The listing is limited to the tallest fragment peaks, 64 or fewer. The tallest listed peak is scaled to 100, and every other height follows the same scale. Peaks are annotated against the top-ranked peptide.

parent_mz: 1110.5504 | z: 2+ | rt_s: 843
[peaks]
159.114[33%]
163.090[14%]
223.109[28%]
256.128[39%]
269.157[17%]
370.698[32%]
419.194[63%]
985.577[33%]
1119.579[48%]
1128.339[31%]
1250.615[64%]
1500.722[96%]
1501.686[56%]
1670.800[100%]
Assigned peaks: 1119.579 (y10+) | 1250.615 (y11+) | 1500.722 (y13+) | 1670.800 (y15+) | 256.128 (b3-H2O+) | 419.194 (b4-H2O+) | 159.114 (a2+)
Peptide candidates:
#1 SVSYIGLSYMSDMLANEIVK | possible, 60%
Precursor neutral mass: 2219.086 Da

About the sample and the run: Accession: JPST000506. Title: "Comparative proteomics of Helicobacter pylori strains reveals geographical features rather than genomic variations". Conditions of this sample: organism: Helicobacter pylori. The protease used was trypsin.